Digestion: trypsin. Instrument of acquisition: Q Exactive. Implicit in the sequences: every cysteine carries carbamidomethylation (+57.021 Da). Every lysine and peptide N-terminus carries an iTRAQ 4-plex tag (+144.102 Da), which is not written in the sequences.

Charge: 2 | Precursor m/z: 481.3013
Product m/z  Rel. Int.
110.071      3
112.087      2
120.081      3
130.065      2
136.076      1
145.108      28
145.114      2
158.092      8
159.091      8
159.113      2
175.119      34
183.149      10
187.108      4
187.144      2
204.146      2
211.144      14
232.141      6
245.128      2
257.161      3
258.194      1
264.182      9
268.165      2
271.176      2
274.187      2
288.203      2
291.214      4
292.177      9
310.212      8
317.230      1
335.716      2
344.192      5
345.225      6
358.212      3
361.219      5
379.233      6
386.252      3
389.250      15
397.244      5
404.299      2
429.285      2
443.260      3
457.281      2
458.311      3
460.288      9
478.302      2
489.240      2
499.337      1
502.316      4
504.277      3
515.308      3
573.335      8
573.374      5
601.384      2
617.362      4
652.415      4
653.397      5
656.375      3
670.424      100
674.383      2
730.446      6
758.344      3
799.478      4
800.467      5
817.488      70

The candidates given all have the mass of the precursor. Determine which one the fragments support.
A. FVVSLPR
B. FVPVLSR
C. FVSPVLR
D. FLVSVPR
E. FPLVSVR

Which one? E, FPLVSVR. Ion matches (b and y): 4 for A, 4 for B, 5 for C, 4 for D and 10 for E.

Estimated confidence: very high, 99%
Identified fragments: imm(R-NH3) 112.087; imm(F) 120.081; cleaved tag 145.108; y1-NH3 158.092; internal VS-CO 159.113; y1 175.119; internal PL-CO 183.149; internal VS 187.108; internal PL 211.144; y2-NH3 257.161; a1 264.182; y2 274.187; b1 292.177; internal PLV 310.212; y6^2 335.716; y3-NH3 344.192; y3 361.219; internal PLVS 397.244; y4-NH3 443.260; y4 460.288; b3 502.316; y5 573.374; b4 601.384; y6-H2O 652.415; y6-NH3 653.397; y6 670.424